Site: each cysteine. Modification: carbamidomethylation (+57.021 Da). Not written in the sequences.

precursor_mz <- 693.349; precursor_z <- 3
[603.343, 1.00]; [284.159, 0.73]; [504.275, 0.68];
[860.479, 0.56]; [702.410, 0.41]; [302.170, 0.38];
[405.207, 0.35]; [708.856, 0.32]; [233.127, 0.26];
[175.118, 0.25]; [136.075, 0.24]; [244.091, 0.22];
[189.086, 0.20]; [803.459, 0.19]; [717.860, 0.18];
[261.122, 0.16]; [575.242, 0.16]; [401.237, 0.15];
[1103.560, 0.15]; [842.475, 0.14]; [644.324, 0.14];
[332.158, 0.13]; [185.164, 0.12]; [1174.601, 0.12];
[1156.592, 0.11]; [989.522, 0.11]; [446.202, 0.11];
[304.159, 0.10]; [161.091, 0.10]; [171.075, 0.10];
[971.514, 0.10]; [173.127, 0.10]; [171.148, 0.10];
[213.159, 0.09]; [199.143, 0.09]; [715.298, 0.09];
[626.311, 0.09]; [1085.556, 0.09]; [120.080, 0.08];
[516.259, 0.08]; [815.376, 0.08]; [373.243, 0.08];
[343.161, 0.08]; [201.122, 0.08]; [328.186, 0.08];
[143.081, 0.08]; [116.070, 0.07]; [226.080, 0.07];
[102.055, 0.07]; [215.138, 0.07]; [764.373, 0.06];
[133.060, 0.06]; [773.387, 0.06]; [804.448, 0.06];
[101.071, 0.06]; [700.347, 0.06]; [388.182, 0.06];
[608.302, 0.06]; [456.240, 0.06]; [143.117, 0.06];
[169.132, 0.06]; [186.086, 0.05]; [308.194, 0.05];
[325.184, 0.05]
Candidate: STLVDQPYANEGTVVVTER
Reliability: 99%
Other candidates: nothing close
Elemental formula: C89H144N24O33; Monoisotopic mass: 2077.0328 Da; Bonds covered: 16 of 18; Measured neutral mass: 2077.025 Da; Residues whose order the peaks leave open: S1-T2, P7-Y8
Annotated peaks: 101.071 is imm. Q, 102.055 is imm. E, 136.075 is imm. Y, 161.091 is a2, 171.075 is b2-18, 171.148 is int VV-28, 173.127 is int TV-28, 175.118 is y1, 185.164 is int LV-28, 186.086 is int AN, 189.086 is b2, 199.143 is int VV, 201.122 is int TV, 213.159 is int LV, 215.138 is int TL, 233.127 is int PY-28, 244.091 is int DQ, 261.122 is int PY, 284.159 is b3-18, 302.170 is b3, 304.159 is y2, 328.186 is int LVD, 332.158 is int PYA, 343.161 is int VDQ, 373.243 is a4, 388.182 is y3-17, 401.237 is b4, 405.207 is y3, 446.202 is int PYAN, 456.240 is int LVDQ, 504.275 is y4, 516.259 is b5, 575.242 is int PYANE, 603.343 is y5, 626.311 is b6-18, 644.324 is b6, 702.410 is y6, 708.856 is y13-18(2+), 717.860 is y13(2+), 803.459 is y7, 842.475 is y8-18, 860.479 is y8, 971.514 is y9-18, 989.522 is y9, 1085.556 is y10-18, 1103.560 is y10, 1156.592 is y11-18, 1174.601 is y11

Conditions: The sample originates from Homo sapiens. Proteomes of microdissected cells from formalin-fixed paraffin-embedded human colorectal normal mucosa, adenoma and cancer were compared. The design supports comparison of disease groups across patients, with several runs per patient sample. Conditions of this sample: material: colorectal tissue, microdissected cells (FFPE); clinical group: adenoma. The fragments were produced by HCD.